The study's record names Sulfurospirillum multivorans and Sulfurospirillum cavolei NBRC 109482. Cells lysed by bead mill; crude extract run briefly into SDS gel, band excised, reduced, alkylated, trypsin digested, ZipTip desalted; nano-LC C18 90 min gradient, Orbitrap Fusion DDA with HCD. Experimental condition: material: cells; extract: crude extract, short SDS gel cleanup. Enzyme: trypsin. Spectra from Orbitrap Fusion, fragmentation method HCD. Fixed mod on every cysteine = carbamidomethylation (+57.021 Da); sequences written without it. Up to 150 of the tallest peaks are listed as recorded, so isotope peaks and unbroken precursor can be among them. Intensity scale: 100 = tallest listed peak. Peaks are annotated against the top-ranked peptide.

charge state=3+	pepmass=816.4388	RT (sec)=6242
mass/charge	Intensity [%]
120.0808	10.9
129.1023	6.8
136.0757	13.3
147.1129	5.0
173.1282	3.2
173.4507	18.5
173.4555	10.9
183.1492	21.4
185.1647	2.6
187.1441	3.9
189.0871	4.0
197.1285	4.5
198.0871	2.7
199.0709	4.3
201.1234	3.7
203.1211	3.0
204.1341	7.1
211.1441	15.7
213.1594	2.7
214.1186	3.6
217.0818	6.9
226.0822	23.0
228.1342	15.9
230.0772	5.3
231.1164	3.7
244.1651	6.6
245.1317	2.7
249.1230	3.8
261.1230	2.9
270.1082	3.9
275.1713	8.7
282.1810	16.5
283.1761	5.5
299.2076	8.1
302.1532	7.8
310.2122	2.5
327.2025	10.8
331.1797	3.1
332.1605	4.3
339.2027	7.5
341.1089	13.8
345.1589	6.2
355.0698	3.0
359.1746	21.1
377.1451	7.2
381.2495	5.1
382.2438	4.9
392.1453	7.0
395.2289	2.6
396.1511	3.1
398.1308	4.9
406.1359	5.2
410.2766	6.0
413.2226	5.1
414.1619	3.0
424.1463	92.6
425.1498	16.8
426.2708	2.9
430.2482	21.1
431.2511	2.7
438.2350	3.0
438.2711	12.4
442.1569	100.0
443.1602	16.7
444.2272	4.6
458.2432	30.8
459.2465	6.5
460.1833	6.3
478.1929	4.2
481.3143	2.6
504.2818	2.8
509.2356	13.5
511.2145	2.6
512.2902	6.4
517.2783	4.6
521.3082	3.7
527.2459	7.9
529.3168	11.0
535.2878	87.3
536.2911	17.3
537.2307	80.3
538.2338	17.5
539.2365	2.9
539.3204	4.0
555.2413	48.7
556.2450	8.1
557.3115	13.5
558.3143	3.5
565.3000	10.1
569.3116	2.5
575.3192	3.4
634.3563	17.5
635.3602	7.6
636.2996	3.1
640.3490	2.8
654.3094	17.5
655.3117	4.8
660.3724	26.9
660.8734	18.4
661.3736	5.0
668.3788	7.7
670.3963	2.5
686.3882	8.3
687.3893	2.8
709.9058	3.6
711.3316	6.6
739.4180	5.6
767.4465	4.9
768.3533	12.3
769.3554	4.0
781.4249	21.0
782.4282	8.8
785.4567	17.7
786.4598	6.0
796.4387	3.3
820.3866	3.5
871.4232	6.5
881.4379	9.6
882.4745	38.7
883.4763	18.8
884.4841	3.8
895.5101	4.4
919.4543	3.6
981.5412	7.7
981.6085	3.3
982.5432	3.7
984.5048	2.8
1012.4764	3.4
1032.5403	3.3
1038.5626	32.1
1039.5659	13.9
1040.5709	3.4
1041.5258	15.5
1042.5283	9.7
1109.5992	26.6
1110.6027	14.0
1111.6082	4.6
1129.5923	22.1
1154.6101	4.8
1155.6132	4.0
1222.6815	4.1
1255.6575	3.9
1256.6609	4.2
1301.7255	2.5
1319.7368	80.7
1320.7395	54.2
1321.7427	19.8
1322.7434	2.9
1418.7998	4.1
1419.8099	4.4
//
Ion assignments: 120.08 [F immonium], 129.10 [y_1-H2O+], 136.08 [Y immonium], 147.11 [y_1+], 173.13 [int(VT-CO)], 183.15 [int(PI-CO)], 185.16 [int(IV-CO)], 189.09 [int(DT-CO)], 197.13 [int(VP)], 199.07 [int(DT-H2O)], 201.12 [int(VT)], 203.12 [int(MV-CO)], 204.13 [y_2+], 211.14 [int(PI)], 213.16 [int(IV)], 214.12 [int(VGG)], 217.08 [int(DT)], 226.08 [b_3-NH3+], 228.13 [int(GGI)], 231.12 [int(MV)], 245.13 [int(IM)], 249.12 [int(TF)], 261.12 [int(PY)], 275.17 [y_3+], 282.18 [int(PIA)], 302.15 [int(GIM)], 310.21 [int(VPI)], 327.20 [int(IVGG)], 332.16 [int(PYA)], 339.20 [int(PIAG)], 341.11 [b_4-NH3+], 359.17 [int(GGIM)], 381.25 [int(VPIA)], 438.24 [y_4+], 438.27 [int(PIAGV)], 442.16 [b_5-NH3+], 443.16 [b_5-NH3+ isotope], 535.29 [y_5+], 536.29 [y_5+ isotope], 539.32 [int(PIAGVT)], 555.24 [b_6-NH3+], 556.25 [b_6-NH3+ isotope], 634.36 [y_6+], 635.36 [y_6+ isotope], 654.31 [b_7-NH3+], 655.31 [b_7-NH3+ isotope], 660.37 [y_13++], 660.87 [y_13++ isotope], 661.37 [y_13++ 2nd isotope], 709.91 [y_14++], 711.33 [b_8-NH3+], 768.35 [b_9-NH3+], 769.36 [b_9-NH3+ isotope], 781.42 [y_7+], 782.43 [y_7+ isotope], 881.44 [b_10-NH3+], 882.47 [y_8+], 883.48 [y_8+ isotope], 884.48 [y_8+ 2nd isotope], 981.54 [y_9+], 982.54 [y_9+ isotope], 1012.48 [b_11-NH3+], 1038.56 [y_10+], 1039.57 [y_10+ isotope], 1040.57 [y_10+ 2nd isotope], 1109.60 [y_11+], 1110.60 [y_11+ isotope], 1111.61 [y_11+ 2nd isotope], 1222.68 [y_12+], 1301.73 [y_13-H2O+], 1319.74 [y_13+], 1320.74 [y_13+ isotope], 1321.74 [y_13+ 2nd isotope], 1322.74 [y_13+ 3rd isotope], 1418.80 [y_14+], 1419.81 [y_14+ isotope]
First choice: GNADTIVGGIMVPIAGVTFVPYAGK
Confidence in the match: 0.75
Close rivals: NGADTIVGGIMVPIAGVTFVPYAGK [0.20]
These differ by one swap of neighbours.